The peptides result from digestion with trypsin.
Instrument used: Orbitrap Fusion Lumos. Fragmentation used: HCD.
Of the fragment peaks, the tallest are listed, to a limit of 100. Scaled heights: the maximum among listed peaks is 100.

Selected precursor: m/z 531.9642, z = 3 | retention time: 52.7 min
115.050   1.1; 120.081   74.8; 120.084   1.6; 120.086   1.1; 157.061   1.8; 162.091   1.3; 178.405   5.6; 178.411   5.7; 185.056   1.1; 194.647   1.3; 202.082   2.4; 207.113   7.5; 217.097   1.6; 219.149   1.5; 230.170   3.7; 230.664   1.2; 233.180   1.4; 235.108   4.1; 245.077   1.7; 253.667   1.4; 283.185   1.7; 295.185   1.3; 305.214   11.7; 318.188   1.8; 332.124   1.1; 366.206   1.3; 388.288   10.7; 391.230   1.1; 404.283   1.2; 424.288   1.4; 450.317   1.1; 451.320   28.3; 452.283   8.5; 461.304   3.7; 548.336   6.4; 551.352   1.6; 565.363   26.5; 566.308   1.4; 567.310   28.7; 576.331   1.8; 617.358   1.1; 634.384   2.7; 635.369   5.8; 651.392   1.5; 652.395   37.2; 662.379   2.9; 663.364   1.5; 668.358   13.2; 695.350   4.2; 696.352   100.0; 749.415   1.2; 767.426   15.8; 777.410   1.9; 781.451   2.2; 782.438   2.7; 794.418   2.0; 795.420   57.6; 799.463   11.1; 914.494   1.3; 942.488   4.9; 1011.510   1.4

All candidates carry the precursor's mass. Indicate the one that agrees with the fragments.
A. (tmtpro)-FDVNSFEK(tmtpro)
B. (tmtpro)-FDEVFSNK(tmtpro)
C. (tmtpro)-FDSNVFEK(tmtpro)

Option: B; peptide: (tmtpro)-FDEVFSNK(tmtpro). How many b and y ions match? 3 for A, 10 for B and 3 for C.

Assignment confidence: very strong
Ions assigned: {"451.320": "y1", "565.363": "y2", "283.185": "y2++", "652.395": "y3", "799.463": "y4", "452.283": "b1", "567.310": "b2", "696.352": "b3", "795.420": "b4", "942.488": "b5", "548.336": "y2-NH3", "634.384": "y3-H2O", "635.369": "y3-NH3", "318.188": "y3-NH3++", "781.451": "y4-H2O", "782.438": "y4-NH3", "391.230": "y4-H2O++", "777.410": "b4-H2O", "1011.510": "b6-H2O", "424.288": "a1", "668.358": "a3", "767.426": "a4", "914.494": "a5", "202.082": "internal SN", "207.113": "internal FS-CO", "217.097": "internal FS-H2O", "235.108": "internal FS", "245.077": "internal DE", "120.081": "Imm-F", "305.214": "whole tag"}